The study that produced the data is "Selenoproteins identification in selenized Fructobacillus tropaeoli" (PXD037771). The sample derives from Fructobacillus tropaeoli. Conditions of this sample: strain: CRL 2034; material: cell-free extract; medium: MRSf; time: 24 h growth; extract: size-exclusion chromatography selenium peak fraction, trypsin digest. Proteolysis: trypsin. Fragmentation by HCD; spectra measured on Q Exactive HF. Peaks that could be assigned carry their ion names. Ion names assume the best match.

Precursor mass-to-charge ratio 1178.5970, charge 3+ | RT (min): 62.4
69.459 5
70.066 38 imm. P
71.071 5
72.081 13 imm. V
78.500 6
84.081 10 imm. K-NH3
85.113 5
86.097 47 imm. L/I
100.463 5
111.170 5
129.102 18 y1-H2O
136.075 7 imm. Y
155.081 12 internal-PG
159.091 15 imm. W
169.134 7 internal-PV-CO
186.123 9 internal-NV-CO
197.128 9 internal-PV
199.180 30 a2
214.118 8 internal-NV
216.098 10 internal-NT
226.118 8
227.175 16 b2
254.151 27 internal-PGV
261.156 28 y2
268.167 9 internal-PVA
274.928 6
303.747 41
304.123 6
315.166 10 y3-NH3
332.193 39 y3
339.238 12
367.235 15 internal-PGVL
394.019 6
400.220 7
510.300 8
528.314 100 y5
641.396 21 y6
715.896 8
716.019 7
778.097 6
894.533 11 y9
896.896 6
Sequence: LLSPSPVHYGDAPNENTNVIDWGYPGVLPVANK [0.60]
Neutral mass: 3532.769 Da